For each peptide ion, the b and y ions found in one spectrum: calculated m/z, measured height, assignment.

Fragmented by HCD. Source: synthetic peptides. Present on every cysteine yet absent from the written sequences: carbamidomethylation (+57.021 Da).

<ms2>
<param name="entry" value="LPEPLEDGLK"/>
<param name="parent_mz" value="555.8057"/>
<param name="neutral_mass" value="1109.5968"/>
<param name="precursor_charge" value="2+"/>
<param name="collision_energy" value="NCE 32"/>
<mz_array>147.113 211.144 260.197 317.218 340.187 432.245 437.239 499.264 561.288 674.372 679.366 771.425 851.415 900.467 997.520</mz_array>
<intensity_array>34 32 6 12 24 12 4 80 12 2 7 100 9 31 8</intensity_array>
<ion>"y1" "b2" "y2" "y3" "b3" "y4" "b4" "y9^2" "y5" "y6" "b6" "y7" "b8" "y8" "y9"</ion>
</ms2>

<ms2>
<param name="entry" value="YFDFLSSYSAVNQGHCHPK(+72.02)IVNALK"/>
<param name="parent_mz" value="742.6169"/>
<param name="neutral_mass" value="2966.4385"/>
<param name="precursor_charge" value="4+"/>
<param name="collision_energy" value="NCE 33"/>
<mz_array>147.113 260.197 311.139 331.234 426.166 445.277 477.803 544.345 657.429 723.388 857.545 954.598 1091.657</mz_array>
<intensity_array>43 17 54 17 100 29 34 23 14 13 10 70 16</intensity_array>
<ion>"y1" "y2" "b2" "y3" "b3" "y4" "y8^2" "y5" "y6" "y12^2" "y7" "y8" "y9"</ion>
</ms2>

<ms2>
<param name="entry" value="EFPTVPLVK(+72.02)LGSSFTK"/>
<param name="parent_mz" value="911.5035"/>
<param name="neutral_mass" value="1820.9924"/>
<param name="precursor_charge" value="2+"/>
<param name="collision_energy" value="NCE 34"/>
<mz_array>147.113 248.160 277.118 395.229 482.261 569.293 574.287 624.864 626.314 674.398 739.398 939.515 1038.583 1151.667 1248.720 1347.788 1448.836 1545.889</mz_array>
<intensity_array>6 3 10 4 5 3 3 7 20 1 16 20 12 5 100 5 3 5</intensity_array>
<ion>"y1" "y2" "b2" "y3" "y4" "y5" "b5" "y11^2" "y6" "y12^2" "y7" "y8" "y9" "y10" "y11" "y12" "y13" "y14"</ion>
</ms2>

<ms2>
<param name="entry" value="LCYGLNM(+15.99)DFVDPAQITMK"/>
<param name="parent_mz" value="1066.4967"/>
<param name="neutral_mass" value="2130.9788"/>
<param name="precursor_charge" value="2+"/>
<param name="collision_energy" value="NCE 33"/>
<mz_array>147.113 278.153 379.201 492.285 494.207 620.344 691.381 788.433 903.460 1002.529 1149.597 1264.624 1411.660 1525.703</mz_array>
<intensity_array>16 8 33 18 4 9 6 100 31 14 11 11 4 5</intensity_array>
<ion>"y1" "y2" "y3" "y4" "b4" "y5" "y6" "y7" "y8" "y9" "y10" "y11" "y12" "y13"</ion>
</ms2>

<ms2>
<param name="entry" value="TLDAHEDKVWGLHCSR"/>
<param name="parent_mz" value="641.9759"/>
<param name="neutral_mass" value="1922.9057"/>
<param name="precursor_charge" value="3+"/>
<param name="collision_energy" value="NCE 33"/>
<mz_array>175.119 215.139 262.151 330.166 365.177 401.203 458.216 538.262 667.305</mz_array>
<intensity_array>44 7 31 15 3 5 4 61 100</intensity_array>
<ion>"y1" "b2" "y2" "b3" "y6^2" "b4" "y7^2" "b5" "b6"</ion>
</ms2>

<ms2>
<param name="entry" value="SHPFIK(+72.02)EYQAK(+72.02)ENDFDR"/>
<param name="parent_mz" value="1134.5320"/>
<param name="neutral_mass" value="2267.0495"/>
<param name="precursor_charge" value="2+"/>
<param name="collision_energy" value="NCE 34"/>
<mz_array>175.119 225.098 322.151 437.214 469.219 582.303 666.284 911.462 995.443 1022.487 1066.480 1194.539 1357.602 1486.645 1686.761</mz_array>
<intensity_array>58 100 8 24 22 9 12 11 10 11 34 13 27 28 31</intensity_array>
<ion>"y1" "b2" "b3" "y3" "b4" "b5" "y5" "b7" "y7" "y15^2" "y8" "y9" "y10" "y11" "y12"</ion>
</ms2>

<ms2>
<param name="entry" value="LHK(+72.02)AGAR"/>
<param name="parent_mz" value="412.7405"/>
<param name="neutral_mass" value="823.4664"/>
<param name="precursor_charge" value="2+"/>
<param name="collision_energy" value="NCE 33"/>
<mz_array>175.119 246.156 251.150 303.178 451.266 522.303 579.325</mz_array>
<intensity_array>100 3 3 18 3 3 95</intensity_array>
<ion>"y1" "y2" "b2" "y3" "b3" "b4" "b5"</ion>
</ms2>

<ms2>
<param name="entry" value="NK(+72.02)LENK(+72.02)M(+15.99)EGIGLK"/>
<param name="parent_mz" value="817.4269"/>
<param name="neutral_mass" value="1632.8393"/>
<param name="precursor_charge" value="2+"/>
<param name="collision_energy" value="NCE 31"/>
<mz_array>147.113 260.197 315.166 317.218 428.250 430.302 487.324 539.284 557.293 616.366 744.374 763.402 871.452 963.518 1018.487 1077.561 1206.604 1317.635 1319.688</mz_array>
<intensity_array>22 6 100 28 23 2 13 2 8 8 7 16 5 5 2 11 19 1 22</intensity_array>
<ion>"y1" "y2" "b2" "y3" "b3" "y4" "y5" "y9^2" "b4" "y6" "b12^2" "y7" "b6" "y8" "b7" "y9" "y10" "b10" "y11"</ion>
</ms2>

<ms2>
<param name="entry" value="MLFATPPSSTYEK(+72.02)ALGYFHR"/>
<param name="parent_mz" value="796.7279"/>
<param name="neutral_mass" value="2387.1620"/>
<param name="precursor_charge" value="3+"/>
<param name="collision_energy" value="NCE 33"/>
<mz_array>175.119 245.132 312.178 392.200 459.246 463.237 564.285 622.310 679.331 792.415 863.452 912.949 1063.568 1355.674 1456.722 1543.754 1630.786 1727.839</mz_array>
<intensity_array>48 66 13 28 13 9 4 20 48 27 37 100 25 13 9 6 7 9</intensity_array>
<ion>"y1" "b2" "y2" "b3" "y3" "b4" "b5" "y4" "y5" "y6" "y7" "y15^2" "y8" "y10" "y11" "y12" "y13" "y14"</ion>
</ms2>

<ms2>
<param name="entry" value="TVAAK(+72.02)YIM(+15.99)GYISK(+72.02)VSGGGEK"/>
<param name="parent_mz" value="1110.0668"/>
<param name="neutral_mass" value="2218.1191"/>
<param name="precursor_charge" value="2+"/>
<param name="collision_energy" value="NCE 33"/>
<mz_array>147.113 201.123 272.160 343.198 447.220 534.252 633.320 920.468 1033.552 1253.637 1400.673</mz_array>
<intensity_array>56 51 68 74 48 100 67 62 52 48 43</intensity_array>
<ion>"y1" "b2" "b3" "b4" "y5" "y6" "y7" "y9" "y10" "y12" "y13"</ion>
</ms2>

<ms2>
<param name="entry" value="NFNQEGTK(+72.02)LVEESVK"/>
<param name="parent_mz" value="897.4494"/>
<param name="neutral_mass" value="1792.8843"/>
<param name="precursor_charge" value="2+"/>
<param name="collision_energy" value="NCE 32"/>
<mz_array>147.113 246.181 262.119 333.213 376.162 462.256 502.287 504.220 591.298 633.263 690.284 690.367 766.894 803.451 1003.567 1104.615 1161.636 1290.679 1418.737 1532.780</mz_array>
<intensity_array>29 21 100 32 51 38 4 32 91 9 1 43 1 46 46 13 92 66 5 18</intensity_array>
<ion>"y1" "y2" "b2" "y3" "b3" "y4" "y8^2" "b4" "y5" "b5" "b6" "y6" "y13^2" "y7" "y8" "y9" "y10" "y11" "y12" "y13"</ion>
</ms2>

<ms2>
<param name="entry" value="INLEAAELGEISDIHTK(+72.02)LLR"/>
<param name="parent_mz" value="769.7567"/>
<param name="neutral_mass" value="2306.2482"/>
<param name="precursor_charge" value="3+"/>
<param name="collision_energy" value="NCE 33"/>
<mz_array>175.119 228.134 288.203 341.218 401.287 420.259 470.261 476.801 534.314 541.298 577.830 601.403 612.335 634.372 698.893 702.451 727.404 741.378 783.946 839.510 848.467 853.933 883.986 919.505 952.594 953.991 984.026 1040.568 1067.621 1154.653 1267.737 1396.779 1453.801 1566.885 1695.928 1766.965</mz_array>
<intensity_array>26 100 9 19 12 5 5 5 3 3 12 11 2 13 5 30 36 3 26 48 8 4 13 9 30 2 6 5 22 85 36 10 52 15 3 3</intensity_array>
<ion>"y1" "b2" "y2" "b3" "y3" "y6^2" "b4" "y7^2" "y8^2" "b5" "y9^2" "y4" "b6" "y10^2" "y11^2" "y5" "y12^2" "b7" "y13^2" "y6" "y14^2" "b16^2" "y15^2" "y16^2" "y7" "b17^2" "y17^2" "y18^2" "y8" "y9" "y10" "y11" "y12" "y13" "y14" "y15"</ion>
</ms2>

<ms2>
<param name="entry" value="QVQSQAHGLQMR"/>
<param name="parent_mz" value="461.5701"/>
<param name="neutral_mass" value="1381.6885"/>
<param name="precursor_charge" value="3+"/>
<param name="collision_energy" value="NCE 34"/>
<mz_array>175.119 228.134 274.155 306.159 356.193 371.195 390.193 406.713 434.218 470.743 475.246 514.259 539.275 547.302 578.288 604.324 627.822 741.382 812.420 940.478 1027.510</mz_array>
<intensity_array>15 6 1 6 1 38 1 10 14 2 1 21 1 14 3 100 1 43 27 7 6</intensity_array>
<ion>"y1" "b2" "y4^2" "y2" "b3" "y6^2" "b7^2" "y7^2" "y3" "y8^2" "b9^2" "y9^2" "b10^2" "y4" "y10^2" "y5" "y11^2" "y6" "y7" "y8" "y9"</ion>
</ms2>

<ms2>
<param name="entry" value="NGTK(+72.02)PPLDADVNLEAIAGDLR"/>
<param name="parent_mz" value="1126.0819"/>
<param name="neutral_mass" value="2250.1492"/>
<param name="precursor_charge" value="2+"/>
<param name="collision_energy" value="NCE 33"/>
<mz_array>175.119 273.119 288.203 403.230 460.251 531.289 644.373 715.410 841.441 844.452 889.968 957.536 1071.579 1170.648 1285.675 1356.712 1471.739 1584.823 1681.875 1778.928</mz_array>
<intensity_array>16 6 47 2 4 10 5 12 8 9 100 5 15 16 8 18 17 10 16 31</intensity_array>
<ion>"y1" "b3" "y2" "y3" "y4" "y5" "y6" "y7" "y16^2" "y8" "y17^2" "y9" "y10" "y11" "y12" "y13" "y14" "y15" "y16" "y17"</ion>
</ms2>